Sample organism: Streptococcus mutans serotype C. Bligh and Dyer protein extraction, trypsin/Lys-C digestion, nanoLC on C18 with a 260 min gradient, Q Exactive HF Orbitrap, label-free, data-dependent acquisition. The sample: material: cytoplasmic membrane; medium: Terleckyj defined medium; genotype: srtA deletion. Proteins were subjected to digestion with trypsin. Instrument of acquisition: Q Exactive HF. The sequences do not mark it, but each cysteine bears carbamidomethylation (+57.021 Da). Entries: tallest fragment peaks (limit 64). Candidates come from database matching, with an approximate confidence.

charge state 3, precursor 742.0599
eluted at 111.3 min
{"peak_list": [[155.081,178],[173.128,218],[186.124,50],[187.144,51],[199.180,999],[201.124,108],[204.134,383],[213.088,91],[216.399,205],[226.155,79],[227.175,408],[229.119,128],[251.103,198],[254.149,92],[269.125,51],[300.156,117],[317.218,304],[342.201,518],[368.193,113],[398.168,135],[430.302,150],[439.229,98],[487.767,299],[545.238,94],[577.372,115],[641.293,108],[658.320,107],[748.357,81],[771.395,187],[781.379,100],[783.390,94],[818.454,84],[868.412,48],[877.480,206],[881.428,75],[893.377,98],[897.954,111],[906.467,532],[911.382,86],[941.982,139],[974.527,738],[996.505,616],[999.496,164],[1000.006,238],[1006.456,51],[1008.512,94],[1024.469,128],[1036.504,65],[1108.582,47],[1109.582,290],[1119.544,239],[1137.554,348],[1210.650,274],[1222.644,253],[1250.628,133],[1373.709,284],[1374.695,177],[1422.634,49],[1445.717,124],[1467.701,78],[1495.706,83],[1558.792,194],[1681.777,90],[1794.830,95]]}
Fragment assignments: nothing assigned
Proposed peptide: none found
Measured neutral mass: 2223.158 Da